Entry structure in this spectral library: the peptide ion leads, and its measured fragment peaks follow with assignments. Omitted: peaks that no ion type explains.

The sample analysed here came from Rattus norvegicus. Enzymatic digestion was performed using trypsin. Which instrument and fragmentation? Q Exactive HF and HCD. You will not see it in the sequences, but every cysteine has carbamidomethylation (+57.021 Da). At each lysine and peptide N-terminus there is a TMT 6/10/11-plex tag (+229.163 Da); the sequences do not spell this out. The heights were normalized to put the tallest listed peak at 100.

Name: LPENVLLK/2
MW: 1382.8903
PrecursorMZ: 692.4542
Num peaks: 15
102.056 11 imm(E)
230.171 100 intact tag
315.260 33 a1+
341.146 7 int PEN
343.255 72 b1+
376.276 60 y1+
489.361 16 y2+
569.349 6 b3+
602.449 14 y3+
683.396 5 b4+
683.940 5 parent-NH3++
782.468 8 b5+
815.564 7 y5+
895.542 7 b6+
1041.655 60 y7+
Assignment confidence: 99%